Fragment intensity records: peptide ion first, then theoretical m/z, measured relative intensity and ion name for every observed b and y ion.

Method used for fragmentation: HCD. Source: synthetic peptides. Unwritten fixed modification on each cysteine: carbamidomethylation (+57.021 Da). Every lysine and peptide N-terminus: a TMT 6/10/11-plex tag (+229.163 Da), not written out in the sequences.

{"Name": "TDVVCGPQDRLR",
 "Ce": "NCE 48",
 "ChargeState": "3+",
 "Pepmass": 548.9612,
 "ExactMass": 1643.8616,
 "mzs": [175.1190, 222.6557, 288.2030, 331.2179, 392.7249, 421.2356, 444.3041, 446.2448, 501.2509, 545.3132, 550.7851, 600.3193, 644.3817, 804.4123],
 "intensities": [0.27, 0.14, 0.13, 0.06, 0.02, 0.02, 0.05, 1.00, 0.01, 0.34, 0.01, 0.02, 0.07, 0.01],
 "label": ["y1", "y3++", "y2", "b1", "y6++", "y7++", "y3", "b2", "y8++", "b3", "y9++", "y10++", "b4", "b5"]}

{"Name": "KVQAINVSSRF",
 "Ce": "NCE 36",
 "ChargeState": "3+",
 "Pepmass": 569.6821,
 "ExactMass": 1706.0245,
 "mzs": [166.0863, 294.2177, 343.7519, 407.7812, 443.2997, 496.2514, 499.8418, 556.8632, 587.4281, 595.3198, 606.3975, 649.9135, 693.4294, 709.3628, 822.4468, 893.4839, 1021.5425, 1120.6110],
 "intensities": [0.22, 0.37, 0.29, 0.84, 0.93, 0.14, 0.53, 1.00, 0.07, 0.16, 0.33, 0.23, 0.15, 0.33, 0.17, 0.20, 0.14, 0.06],
 "label": ["y1", "b1++", "b2++", "b3++", "b4++", "y4", "b5++", "b6++", "b1", "y5", "b7++", "b8++", "b9++", "y6", "y7", "y8", "y9", "y10"]}

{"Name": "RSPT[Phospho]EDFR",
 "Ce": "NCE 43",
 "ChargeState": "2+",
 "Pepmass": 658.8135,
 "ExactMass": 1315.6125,
 "mzs": [175.1190, 322.1874, 386.2713, 437.2143, 473.3033, 566.2569],
 "intensities": [0.25, 1.00, 0.11, 0.04, 0.03, 0.01],
 "label": ["y1", "y2", "b1", "y3", "b2", "y4"]}

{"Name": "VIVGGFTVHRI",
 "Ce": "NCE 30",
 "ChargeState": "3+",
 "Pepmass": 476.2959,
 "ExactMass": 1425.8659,
 "mzs": [213.1346, 262.6688, 288.2030, 313.1927, 329.2386, 386.7269, 415.2376, 425.2619, 442.3227, 443.7483, 493.2825, 524.3303, 541.3911, 570.3423, 598.4125, 625.3780, 648.3929, 655.4340, 772.4464, 802.5024, 829.4679, 886.4894, 903.5501, 985.5578, 1002.6185],
 "intensities": [0.14, 0.17, 0.15, 0.29, 0.21, 0.12, 0.09, 0.82, 0.71, 0.11, 0.02, 0.59, 0.29, 0.02, 0.24, 0.72, 0.02, 1.00, 0.07, 0.26, 0.05, 0.15, 0.09, 0.02, 0.01],
 "label": ["y3++", "y4++", "y2", "y5++", "b1", "y6++", "y7++", "y3", "b2", "y8++", "y9++", "y4", "b3", "b9++", "b4", "y5", "b10++", "b5", "y6", "b6", "y7", "y8", "b7", "y9", "b8"]}

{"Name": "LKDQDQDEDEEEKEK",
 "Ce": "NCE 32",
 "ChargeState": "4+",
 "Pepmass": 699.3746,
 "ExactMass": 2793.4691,
 "mzs": [343.2543, 350.7597, 376.2757, 408.2732, 431.7917, 472.3025, 496.3130, 505.3183, 529.8160, 560.8344, 593.8452, 625.3557, 651.3587, 682.8691, 715.8800, 747.3904, 764.0600, 773.3935, 804.9039, 807.0742, 818.0813, 837.9148, 868.9332, 902.4361, 926.4467, 966.9574, 990.4760, 1047.9894],
 "intensities": [0.18, 0.05, 0.10, 1.00, 0.15, 0.09, 0.18, 0.05, 0.75, 0.15, 0.08, 0.41, 0.30, 0.10, 0.09, 0.27, 0.05, 0.34, 0.09, 0.06, 0.06, 0.09, 0.36, 0.08, 0.08, 0.06, 0.26, 0.02],
 "label": ["b1", "b2++", "y1", "b3++", "y3++", "b4++", "y4++", "y2", "b5++", "y5++", "b6++", "y6++", "b7++", "y7++", "b8++", "y8++", "b13+++", "b9++", "y9++", "b14+++", "y14+++", "b10++", "y10++", "b11++", "y11++", "b12++", "y12++", "y13++"]}

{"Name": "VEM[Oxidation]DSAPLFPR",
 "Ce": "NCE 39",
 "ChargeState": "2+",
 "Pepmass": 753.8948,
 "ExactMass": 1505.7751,
 "mzs": [175.1190, 272.1717, 329.2386, 419.2401, 458.2812, 532.3242, 605.3166, 629.3770, 700.4141, 720.3436, 787.4461, 807.3756, 878.4127, 902.4730, 1088.5496, 1178.5510],
 "intensities": [0.26, 0.56, 0.78, 0.16, 0.48, 0.02, 0.02, 0.27, 0.21, 0.07, 1.00, 0.05, 0.19, 0.17, 0.03, 0.01],
 "label": ["y1", "y2", "b1", "y3", "b2", "y4", "b3", "y5", "y6", "b4", "y7", "b5", "b6", "y8", "b8", "y10"]}

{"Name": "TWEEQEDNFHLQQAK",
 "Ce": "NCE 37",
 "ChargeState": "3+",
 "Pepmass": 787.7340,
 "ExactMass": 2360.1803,
 "mzs": [331.2179, 376.2757, 447.3128, 477.2901, 517.2972, 550.8243, 575.3714, 607.8458, 646.3398, 703.4300, 773.3440, 775.3824, 816.5141, 829.8860, 858.4312, 893.9153, 903.4410, 953.5730, 957.9446, 993.4632, 1015.9921, 1032.4835, 1100.6414, 1147.5105, 1214.6843, 1261.5535, 1329.7113, 1408.6218, 1545.6808],
 "intensities": [0.19, 0.41, 0.61, 0.29, 0.14, 0.05, 0.61, 0.06, 0.38, 1.00, 0.37, 0.35, 0.82, 0.13, 0.02, 0.10, 0.33, 0.23, 0.04, 0.03, 0.03, 0.18, 0.03, 0.46, 0.03, 0.64, 0.03, 0.55, 0.03],
 "label": ["b1", "y1", "y2", "y6++", "b2", "y7++", "y3", "y8++", "b3", "y4", "b10++", "b4", "y5", "b11++", "y12++", "b12++", "b5", "y6", "b13++", "b14++", "y14++", "b6", "y7", "b7", "y8", "b8", "y9", "b9", "b10"]}

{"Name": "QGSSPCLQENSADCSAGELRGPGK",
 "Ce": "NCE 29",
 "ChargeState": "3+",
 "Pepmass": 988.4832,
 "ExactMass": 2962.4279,
 "mzs": [358.2288, 372.2399, 376.2757, 415.2502, 428.7820, 502.2823, 521.8140, 530.3500, 557.3325, 587.3714, 589.3143, 600.8485, 680.8639, 738.3773, 743.4725, 773.8959, 817.4119, 846.3977, 856.5566, 874.4333, 938.9547, 959.4818, 1002.9839, 1042.6206, 1059.5260, 1087.5404, 1113.6577, 1139.5413, 1188.0677, 1189.0392, 1200.6898, 1216.5830, 1217.5498, 1231.5837, 1275.0997, 1294.5870, 1303.6105, 1330.6259, 1360.7205, 1417.6580, 1475.7474, 1546.7845, 1603.7219, 1747.8595, 1876.9021],
 "intensities": [0.30, 0.02, 0.08, 0.09, 0.36, 0.18, 0.06, 0.11, 0.04, 0.32, 0.49, 0.07, 1.00, 0.10, 0.03, 0.06, 0.11, 0.20, 0.06, 0.25, 0.11, 0.20, 0.08, 0.10, 0.09, 0.17, 0.06, 0.02, 0.37, 0.42, 0.07, 0.15, 0.11, 0.10, 0.07, 0.03, 0.27, 0.09, 0.17, 0.04, 0.07, 0.04, 0.26, 0.05, 0.04],
 "label": ["b1", "y5++", "y1", "b2", "y6++", "b3", "y8++", "y3", "y9++", "y4", "b4", "y10++", "y11++", "y12++", "y5", "y13++", "y14++", "b6", "y6", "y15++", "y16++", "b7", "y17++", "y8", "y18++", "b8", "y9", "y19++", "y20++", "b20++", "y10", "b9", "b21++", "y21++", "y22++", "b23++", "y23++", "b10", "y11", "b11", "y12", "y13", "b13", "y15", "y16"]}

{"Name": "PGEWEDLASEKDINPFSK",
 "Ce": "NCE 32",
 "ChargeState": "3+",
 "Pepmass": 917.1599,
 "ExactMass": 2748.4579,
 "mzs": [376.2757, 513.2870, 707.4290, 821.4719, 904.0219, 908.4619, 934.5559, 943.4359, 1022.0254],
 "intensities": [0.25, 0.25, 0.75, 0.25, 0.75, 1.00, 0.25, 0.50, 0.50],
 "label": ["y1", "b3", "y4", "y5", "y12++", "b12++", "y6", "b6", "b14++"]}

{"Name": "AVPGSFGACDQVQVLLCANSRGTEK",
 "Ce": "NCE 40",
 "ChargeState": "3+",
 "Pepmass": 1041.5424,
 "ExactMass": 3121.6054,
 "mzs": [301.2073, 376.2757, 400.2757, 453.7639, 497.3285, 505.3183, 554.3500, 606.3660, 626.3193, 641.3820, 663.3875, 739.4034, 788.4504, 788.9376, 845.4719, 852.9669, 906.5206, 916.5090, 966.5303, 1024.0438, 1076.5397, 1091.6007, 1168.0884, 1191.5665, 1251.6313, 1319.6251, 1364.7153, 1477.7994, 1576.8678, 1704.9264],
 "intensities": [1.00, 0.28, 0.66, 0.02, 0.03, 0.04, 0.04, 0.03, 0.03, 0.12, 0.10, 0.03, 0.09, 0.03, 0.07, 0.05, 0.03, 0.15, 0.05, 0.03, 0.05, 0.06, 0.02, 0.09, 0.10, 0.04, 0.09, 0.09, 0.03, 0.05],
 "label": ["b1", "y1", "b2", "y6++", "b3", "y2", "b4", "y3", "y9++", "b5", "y4", "y11++", "b6", "y12++", "b7", "y13++", "y6", "b8", "y15++", "y16++", "b9", "y8", "y19++", "b10", "y9", "b11", "y10", "y11", "y12", "y13"]}

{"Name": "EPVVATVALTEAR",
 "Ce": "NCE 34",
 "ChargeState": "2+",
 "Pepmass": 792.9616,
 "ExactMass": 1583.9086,
 "mzs": [175.1190, 246.1561, 359.2128, 375.1987, 456.2656, 476.2463, 555.3340, 589.3304, 613.8588, 654.4024, 660.3675, 725.4395, 759.4359, 826.4872, 860.4836, 925.5556, 931.5208, 996.5927, 1030.5891, 1109.6768, 1129.6576, 1210.7245, 1226.7103, 1339.7671, 1410.8042],
 "intensities": [0.12, 0.27, 1.00, 0.01, 0.04, 0.02, 0.10, 0.02, 0.02, 0.09, 0.04, 0.06, 0.03, 0.05, 0.05, 0.03, 0.09, 0.05, 0.07, 0.02, 0.02, 0.01, 0.48, 0.02, 0.01],
 "label": ["y1", "y2", "b1", "y3", "b2", "y4", "b3", "y5", "y12++", "b4", "y6", "b5", "y7", "b6", "y8", "b7", "y9", "b8", "y10", "b9", "y11", "b10", "y12", "b11", "b12"]}

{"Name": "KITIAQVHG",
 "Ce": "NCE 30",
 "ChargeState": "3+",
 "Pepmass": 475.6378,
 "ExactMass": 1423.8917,
 "mzs": [213.0982, 294.2177, 312.1666, 350.7597, 401.2836, 457.8256, 493.3441, 557.3734, 606.9077, 985.6810, 1113.7396],
 "intensities": [0.33, 0.02, 0.03, 0.01, 0.05, 0.09, 0.24, 1.00, 0.45, 0.01, 0.02],
 "label": ["y2", "b1++", "y3", "b2++", "b3++", "b4++", "b5++", "b6++", "b7++", "b5", "b6"]}

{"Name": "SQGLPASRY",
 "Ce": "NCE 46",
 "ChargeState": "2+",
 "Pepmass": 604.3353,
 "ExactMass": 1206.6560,
 "mzs": [182.0812, 317.2022, 338.1823, 425.2143, 445.2608, 496.2514, 502.2823, 513.7983, 593.3042, 615.3663, 706.3882, 712.4191, 763.4097, 783.4562, 891.4683],
 "intensities": [0.03, 0.18, 0.05, 0.04, 0.25, 0.01, 1.00, 0.05, 0.16, 0.65, 0.02, 0.04, 0.06, 0.06, 0.05],
 "label": ["y1", "b1", "y2", "y3", "b2", "y4", "b3", "b8++", "y5", "b4", "y6", "b5", "y7", "b6", "y8"]}